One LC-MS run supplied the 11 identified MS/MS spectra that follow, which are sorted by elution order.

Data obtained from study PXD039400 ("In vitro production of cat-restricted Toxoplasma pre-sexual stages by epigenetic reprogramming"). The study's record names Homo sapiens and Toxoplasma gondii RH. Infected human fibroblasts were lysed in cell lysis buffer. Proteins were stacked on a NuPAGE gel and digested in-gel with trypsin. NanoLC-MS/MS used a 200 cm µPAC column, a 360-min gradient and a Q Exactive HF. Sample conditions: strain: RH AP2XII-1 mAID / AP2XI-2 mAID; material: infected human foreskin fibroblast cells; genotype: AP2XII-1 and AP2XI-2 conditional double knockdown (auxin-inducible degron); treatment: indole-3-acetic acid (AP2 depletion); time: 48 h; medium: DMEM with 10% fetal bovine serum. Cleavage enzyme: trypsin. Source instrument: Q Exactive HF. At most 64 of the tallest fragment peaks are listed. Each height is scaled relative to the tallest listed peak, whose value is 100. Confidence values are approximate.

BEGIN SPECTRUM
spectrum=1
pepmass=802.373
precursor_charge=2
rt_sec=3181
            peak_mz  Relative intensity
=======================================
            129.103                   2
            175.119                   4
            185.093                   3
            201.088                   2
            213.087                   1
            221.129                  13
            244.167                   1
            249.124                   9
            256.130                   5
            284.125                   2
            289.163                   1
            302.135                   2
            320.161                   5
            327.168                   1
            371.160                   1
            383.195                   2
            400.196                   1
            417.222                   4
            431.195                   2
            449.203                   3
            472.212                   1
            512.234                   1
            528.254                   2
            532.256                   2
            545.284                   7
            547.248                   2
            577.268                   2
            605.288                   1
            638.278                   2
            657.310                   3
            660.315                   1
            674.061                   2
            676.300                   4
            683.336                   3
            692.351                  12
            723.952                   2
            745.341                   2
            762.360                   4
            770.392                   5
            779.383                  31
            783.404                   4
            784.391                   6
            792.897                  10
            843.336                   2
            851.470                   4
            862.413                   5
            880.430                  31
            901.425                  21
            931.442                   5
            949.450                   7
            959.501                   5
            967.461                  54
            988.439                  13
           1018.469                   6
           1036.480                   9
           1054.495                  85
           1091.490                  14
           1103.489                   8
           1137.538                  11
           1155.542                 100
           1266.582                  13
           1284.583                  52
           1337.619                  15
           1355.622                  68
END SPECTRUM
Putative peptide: TFAETSSTSFQQNR
Assignment confidence: confident
Observed mass: 1602.731 Da
What each peak is: y1 = 175.119 | AE internal = 201.088 | a2 = 221.129 | b2 = 249.124 | AET-H2O internal = 284.125 | y2 = 289.163 | AET internal = 302.135 | b3 = 320.161 | y3-NH3 = 400.196 | y3 = 417.222 | b4-H2O = 431.195 | b4 = 449.203 | y4-NH3 = 528.254 | y4 = 545.284 | y5 = 692.351 | y6-NH3 = 762.360 | y6 = 779.383 | y7-H2O = 862.413 | y7 = 880.430 | y8-H2O = 949.450 | y8 = 967.461 | y9-H2O = 1036.480 | y9 = 1054.495 | y10-H2O = 1137.538 | y10 = 1155.542 | y11-H2O = 1266.582 | y11 = 1284.583 | y12-H2O = 1337.619 | y12 = 1355.622

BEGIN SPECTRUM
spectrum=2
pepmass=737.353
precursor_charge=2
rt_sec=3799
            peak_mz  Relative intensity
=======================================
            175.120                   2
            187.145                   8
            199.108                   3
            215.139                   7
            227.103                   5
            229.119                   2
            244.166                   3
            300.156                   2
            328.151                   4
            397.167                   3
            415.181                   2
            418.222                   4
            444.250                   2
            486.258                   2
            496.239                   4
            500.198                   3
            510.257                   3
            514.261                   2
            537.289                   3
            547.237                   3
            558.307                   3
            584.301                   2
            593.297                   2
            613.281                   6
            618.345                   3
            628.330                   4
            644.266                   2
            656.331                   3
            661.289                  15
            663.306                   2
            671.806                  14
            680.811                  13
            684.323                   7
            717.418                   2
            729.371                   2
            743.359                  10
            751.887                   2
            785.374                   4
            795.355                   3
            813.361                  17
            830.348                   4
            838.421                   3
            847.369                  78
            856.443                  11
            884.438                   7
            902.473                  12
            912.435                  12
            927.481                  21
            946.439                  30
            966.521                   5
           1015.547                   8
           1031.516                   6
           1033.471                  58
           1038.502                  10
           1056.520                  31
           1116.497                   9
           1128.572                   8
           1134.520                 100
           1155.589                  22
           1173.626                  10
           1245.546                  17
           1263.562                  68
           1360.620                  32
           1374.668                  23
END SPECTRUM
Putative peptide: IPETSVWNENER
Assignment confidence: confident
Observed mass: 1472.691 Da
What each peak is: y1 = 175.120 | PE-CO internal = 199.108 | PE internal = 227.103 | PET internal = 328.151 | y6-H2O++ = 415.181 | b5-H2O = 510.257 | y5-NH3 = 644.266 | y5 = 661.289 | y11-H2O++ = 671.806 | y11++ = 680.811 | y6-NH3 = 830.348 | y6 = 847.369 | y7 = 946.439 | y8 = 1033.471 | b9-H2O = 1038.502 | y9-H2O = 1116.497 | y9 = 1134.520 | y10-H2O = 1245.546 | y10 = 1263.562 | y11 = 1360.620

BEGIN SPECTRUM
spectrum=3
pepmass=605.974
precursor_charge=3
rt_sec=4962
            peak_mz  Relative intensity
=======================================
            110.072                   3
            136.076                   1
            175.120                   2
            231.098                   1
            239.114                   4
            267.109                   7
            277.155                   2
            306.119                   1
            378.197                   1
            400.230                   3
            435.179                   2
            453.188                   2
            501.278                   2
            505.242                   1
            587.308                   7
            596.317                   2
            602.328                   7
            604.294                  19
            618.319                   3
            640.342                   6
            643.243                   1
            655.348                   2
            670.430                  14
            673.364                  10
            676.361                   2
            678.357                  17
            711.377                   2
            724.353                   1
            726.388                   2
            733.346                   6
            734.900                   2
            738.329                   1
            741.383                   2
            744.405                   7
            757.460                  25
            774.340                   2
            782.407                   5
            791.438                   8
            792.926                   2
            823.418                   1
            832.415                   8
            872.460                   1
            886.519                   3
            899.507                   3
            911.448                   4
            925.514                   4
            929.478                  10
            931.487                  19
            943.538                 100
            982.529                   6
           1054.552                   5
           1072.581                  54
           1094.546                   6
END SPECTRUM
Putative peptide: EQMGQSLLGQAATTPAGR
Assignment confidence: probable
Observed mass: 1814.900 Da
What each peak is: y1 = 175.120 | y4 = 400.230 | y5 = 501.278 | y6 = 602.328 | b6-H2O = 643.243 | y7-H2O = 655.348 | y7 = 673.364 | y8-H2O = 726.388 | y8 = 744.405 | b7 = 774.340 | y9 = 872.460 | y10 = 929.478

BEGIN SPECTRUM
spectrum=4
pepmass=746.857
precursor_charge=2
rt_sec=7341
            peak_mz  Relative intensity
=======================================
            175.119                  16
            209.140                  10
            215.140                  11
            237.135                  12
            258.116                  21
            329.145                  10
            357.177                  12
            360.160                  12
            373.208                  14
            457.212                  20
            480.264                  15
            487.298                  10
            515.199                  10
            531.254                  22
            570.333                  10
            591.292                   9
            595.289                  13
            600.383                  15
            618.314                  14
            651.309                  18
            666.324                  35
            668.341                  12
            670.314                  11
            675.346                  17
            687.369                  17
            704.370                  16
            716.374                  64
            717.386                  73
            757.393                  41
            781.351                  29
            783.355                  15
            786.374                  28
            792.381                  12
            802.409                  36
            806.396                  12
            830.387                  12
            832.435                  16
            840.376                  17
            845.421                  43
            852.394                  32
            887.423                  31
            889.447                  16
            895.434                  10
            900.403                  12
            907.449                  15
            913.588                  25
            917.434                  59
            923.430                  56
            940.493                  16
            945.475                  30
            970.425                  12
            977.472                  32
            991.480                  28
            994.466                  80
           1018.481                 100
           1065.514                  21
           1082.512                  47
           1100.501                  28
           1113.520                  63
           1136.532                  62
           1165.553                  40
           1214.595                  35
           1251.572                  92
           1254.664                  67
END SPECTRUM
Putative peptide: LQDAAAAADADWFK
Assignment confidence: confident
Observed mass: 1491.699 Da
What each peak is: DAAA internal = 329.145 | b3 = 357.177 | y3 = 480.264 | y4 = 595.289 | y5 = 666.324 | y6 = 781.351 | y7 = 852.394 | y8 = 923.430 | y9 = 994.466 | y10 = 1065.514 | y11 = 1136.532 | y12 = 1251.572

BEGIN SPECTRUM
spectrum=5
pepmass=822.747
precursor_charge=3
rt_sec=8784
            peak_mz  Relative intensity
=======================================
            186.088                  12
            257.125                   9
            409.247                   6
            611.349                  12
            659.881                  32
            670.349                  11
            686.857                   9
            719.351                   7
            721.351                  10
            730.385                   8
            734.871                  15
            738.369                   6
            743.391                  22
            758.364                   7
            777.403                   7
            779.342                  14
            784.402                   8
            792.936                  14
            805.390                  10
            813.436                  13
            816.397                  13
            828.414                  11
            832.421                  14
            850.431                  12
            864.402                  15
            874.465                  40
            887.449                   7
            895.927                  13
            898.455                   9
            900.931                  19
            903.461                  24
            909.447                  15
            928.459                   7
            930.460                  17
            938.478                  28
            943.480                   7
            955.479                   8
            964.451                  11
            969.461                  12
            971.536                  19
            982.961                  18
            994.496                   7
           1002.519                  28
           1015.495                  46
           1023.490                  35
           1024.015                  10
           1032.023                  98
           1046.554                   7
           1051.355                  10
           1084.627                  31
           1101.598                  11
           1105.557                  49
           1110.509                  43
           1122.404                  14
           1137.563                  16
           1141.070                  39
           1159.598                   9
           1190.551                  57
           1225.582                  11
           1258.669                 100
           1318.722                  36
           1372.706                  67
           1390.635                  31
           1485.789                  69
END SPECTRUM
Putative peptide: GQAFGEEYVLNPTRPFNHYVK
Assignment confidence: probable
Observed mass: 2465.219 Da
What each peak is: b2 = 186.088 | b3 = 257.125 | y3 = 409.247 | y11++ = 686.857 | y12++ = 743.391 | PFNHYV internal = 758.364 | y13++ = 792.936 | y14++ = 874.465 | y7-NH3 = 887.449 | y15-NH3++ = 930.460 | y16-H2O++ = 994.496 | y17-NH3++ = 1023.490 | y17++ = 1032.023 | y18++ = 1105.557 | y19++ = 1141.070 | b11-H2O = 1190.551 | y10 = 1258.669 | y11 = 1372.706 | y12 = 1485.789

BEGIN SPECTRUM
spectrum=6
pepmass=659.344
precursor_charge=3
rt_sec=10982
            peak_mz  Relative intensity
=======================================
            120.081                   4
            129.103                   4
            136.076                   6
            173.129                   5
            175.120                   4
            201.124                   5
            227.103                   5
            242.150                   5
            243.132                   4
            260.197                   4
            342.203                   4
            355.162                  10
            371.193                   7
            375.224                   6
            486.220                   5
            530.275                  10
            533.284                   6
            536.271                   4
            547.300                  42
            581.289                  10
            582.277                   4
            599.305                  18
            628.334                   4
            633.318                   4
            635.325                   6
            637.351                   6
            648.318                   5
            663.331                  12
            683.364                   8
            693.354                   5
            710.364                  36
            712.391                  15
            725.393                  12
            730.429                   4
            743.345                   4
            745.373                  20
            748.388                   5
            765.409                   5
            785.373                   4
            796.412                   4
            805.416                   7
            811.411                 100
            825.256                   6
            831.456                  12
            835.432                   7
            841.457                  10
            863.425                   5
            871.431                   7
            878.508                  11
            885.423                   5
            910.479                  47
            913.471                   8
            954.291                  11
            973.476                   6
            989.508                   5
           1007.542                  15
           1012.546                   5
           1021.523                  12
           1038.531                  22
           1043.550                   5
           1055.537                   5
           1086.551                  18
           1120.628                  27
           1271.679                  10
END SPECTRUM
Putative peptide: IQELDLPEQVTYPQFR
Assignment confidence: confident
Observed mass: 1975.010 Da
What each peak is: imm(F) = 120.081 | imm(Y) = 136.076 | VT-CO internal = 173.129 | y1 = 175.120 | VT internal = 201.124 | PE internal = 227.103 | b2 = 242.150 | EL internal = 243.132 | LDL internal = 342.203 | PEQ internal = 355.162 | b3 = 371.193 | QELD internal = 486.220 | y4-NH3 = 530.275 | y4 = 547.300 | b5-H2O = 581.289 | b5-NH3 = 582.277 | b5 = 599.305 | y5 = 710.364 | b6 = 712.391 | y6 = 811.411 | y7 = 910.479 | y8 = 1038.531

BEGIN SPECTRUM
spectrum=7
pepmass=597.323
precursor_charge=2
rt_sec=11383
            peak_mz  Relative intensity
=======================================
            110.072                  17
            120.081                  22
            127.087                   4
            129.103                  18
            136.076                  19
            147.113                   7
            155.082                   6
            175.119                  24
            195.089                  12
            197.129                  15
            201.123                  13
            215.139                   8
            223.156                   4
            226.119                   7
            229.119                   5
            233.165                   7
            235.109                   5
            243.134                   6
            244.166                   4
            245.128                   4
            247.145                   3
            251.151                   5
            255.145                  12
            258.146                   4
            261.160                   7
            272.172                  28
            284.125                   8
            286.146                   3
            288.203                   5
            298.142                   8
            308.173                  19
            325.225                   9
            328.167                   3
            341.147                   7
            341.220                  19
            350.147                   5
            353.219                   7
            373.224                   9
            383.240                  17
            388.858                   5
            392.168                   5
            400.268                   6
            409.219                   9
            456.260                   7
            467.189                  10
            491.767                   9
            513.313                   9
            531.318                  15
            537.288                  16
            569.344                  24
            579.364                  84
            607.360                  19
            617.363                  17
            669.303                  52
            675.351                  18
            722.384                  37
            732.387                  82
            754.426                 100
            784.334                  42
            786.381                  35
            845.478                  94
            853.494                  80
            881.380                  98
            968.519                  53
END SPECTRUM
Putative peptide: GPADVFVVFSR
Assignment confidence: confident
Observed mass: 1192.631 Da
What each peak is: imm(F) = 120.081 | a2 = 127.087 | b2 = 155.082 | y1 = 175.119 | b3 = 226.119 | y2-NH3 = 245.128 | PAD internal = 284.125 | b4 = 341.147 | y3 = 409.219 | y5 = 607.360 | y6 = 754.426 | y7 = 853.494 | y8 = 968.519

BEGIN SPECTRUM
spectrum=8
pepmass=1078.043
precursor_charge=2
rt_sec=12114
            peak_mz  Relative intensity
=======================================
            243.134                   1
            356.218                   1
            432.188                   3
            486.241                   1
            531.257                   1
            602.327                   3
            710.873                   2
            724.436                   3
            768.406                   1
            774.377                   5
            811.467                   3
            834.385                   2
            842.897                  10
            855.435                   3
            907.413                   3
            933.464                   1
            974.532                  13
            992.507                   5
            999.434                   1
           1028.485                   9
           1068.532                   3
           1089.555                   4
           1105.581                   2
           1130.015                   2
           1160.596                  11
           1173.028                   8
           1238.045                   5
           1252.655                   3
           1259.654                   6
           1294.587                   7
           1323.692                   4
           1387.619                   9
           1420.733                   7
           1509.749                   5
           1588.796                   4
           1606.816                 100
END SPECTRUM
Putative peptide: GQYTVPSYVADYSPIEIPR
Assignment confidence: probable
Observed mass: 2154.071 Da
What each peak is: IE internal = 243.134 | IEI internal = 356.218 | b4-H2O = 432.188 | b5-H2O = 531.257 | y6 = 724.436 | y7 = 811.467 | y8 = 974.532 | y9 = 1089.555 | y10 = 1160.596 | y11 = 1259.654 | y13 = 1509.749 | y14-H2O = 1588.796 | y14 = 1606.816

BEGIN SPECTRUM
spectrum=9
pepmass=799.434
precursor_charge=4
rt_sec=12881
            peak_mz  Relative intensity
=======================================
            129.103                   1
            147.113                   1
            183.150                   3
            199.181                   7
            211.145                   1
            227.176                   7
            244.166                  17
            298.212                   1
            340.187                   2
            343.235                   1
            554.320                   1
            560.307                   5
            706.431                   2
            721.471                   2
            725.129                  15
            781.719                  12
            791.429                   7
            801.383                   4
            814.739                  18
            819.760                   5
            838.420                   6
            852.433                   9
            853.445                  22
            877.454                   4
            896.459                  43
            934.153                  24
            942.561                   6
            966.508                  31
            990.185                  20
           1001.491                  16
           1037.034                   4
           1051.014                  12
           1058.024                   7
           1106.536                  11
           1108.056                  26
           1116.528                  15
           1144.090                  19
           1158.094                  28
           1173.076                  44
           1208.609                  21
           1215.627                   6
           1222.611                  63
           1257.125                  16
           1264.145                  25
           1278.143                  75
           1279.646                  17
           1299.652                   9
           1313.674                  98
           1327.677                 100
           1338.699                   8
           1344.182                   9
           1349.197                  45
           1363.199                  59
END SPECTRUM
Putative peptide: LLAPIETLVYRGDGDSGEQSEGRPVVLVPK
Assignment confidence: probable
Observed mass: 3193.707 Da
What each peak is: y1-H2O = 129.103 | y1 = 147.113 | a2 = 199.181 | b2 = 227.176 | y2 = 244.166 | b3 = 298.212 | PIE internal = 340.187 | y3 = 343.235 | PIETL internal = 554.320 | y27++++ = 725.129 | y15++ = 791.429 | y23+++ = 819.760 | y24+++ = 853.445 | y17++ = 877.454 | y25+++ = 896.459 | y26+++ = 934.153 | y27+++ = 966.508 | y28+++ = 990.185 | b23++ = 1222.611 | y24++ = 1279.646 | y25++ = 1344.182

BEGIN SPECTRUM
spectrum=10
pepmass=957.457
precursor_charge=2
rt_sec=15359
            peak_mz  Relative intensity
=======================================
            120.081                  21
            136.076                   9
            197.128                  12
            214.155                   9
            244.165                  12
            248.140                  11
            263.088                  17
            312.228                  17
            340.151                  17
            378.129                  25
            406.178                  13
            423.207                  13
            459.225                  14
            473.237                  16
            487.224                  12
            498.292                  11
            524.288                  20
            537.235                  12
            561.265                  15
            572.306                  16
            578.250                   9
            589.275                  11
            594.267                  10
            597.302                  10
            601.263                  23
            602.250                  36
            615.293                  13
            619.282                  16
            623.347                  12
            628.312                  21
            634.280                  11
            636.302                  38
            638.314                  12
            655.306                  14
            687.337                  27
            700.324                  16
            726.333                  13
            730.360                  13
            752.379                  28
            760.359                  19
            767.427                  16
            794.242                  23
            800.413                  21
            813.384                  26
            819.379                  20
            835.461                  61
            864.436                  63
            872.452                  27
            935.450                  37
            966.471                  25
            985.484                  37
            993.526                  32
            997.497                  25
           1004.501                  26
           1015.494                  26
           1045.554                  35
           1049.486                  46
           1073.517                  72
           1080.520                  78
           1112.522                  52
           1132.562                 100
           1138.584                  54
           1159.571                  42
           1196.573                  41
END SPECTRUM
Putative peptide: QLDFDVFNALDVM[Oxidation]ENK
Assignment confidence: probable
Observed mass: 1912.899 Da
What each peak is: imm(F) = 120.081 | a2 = 214.155 | b3-NH3 = 340.151 | DFD internal = 378.129 | y8-H2O++ = 459.225 | y4-CH4SO = 473.237 | b4-NH3 = 487.224 | y4 = 537.235 | y5-CH4SO = 572.306 | b5-H2O = 601.263 | b5-NH3 = 602.250 | b5 = 619.282 | y5 = 636.302 | b6-H2O = 700.324 | y7-CH4SO = 800.413 | y8 = 935.450 | y9 = 1049.486 | y10-CH4SO = 1132.562 | y10 = 1196.573

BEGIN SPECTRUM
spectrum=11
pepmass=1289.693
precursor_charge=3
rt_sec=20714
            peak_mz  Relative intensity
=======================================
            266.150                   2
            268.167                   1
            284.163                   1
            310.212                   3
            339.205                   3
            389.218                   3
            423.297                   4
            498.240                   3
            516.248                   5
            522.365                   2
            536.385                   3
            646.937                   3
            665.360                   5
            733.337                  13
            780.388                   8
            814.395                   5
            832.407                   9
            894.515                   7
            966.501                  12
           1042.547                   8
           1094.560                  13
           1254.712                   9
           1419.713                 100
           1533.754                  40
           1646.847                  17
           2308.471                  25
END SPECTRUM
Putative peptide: VISSSGSDVPLVLLPVSMTPAVALNPEVQSVDLYGNAK
Assignment confidence: probable
Observed mass: 3866.057 Da
What each peak is: PVS-H2O internal = 266.150 | PAV internal = 268.167 | PVS internal = 284.163 | VPL internal = 310.212 | PAVA internal = 339.205 | y4 = 389.218 | PLVL internal = 423.297 | PVSMT internal = 516.248 | PLVLL internal = 536.385 | y6 = 665.360 | b8 = 733.337 | y7 = 780.388 | b9-H2O = 814.395 | b9 = 832.407 | y9 = 966.501 | b11 = 1042.547 | y10 = 1094.560 | b13 = 1254.712 | y13 = 1419.713 | y14 = 1533.754 | y15 = 1646.847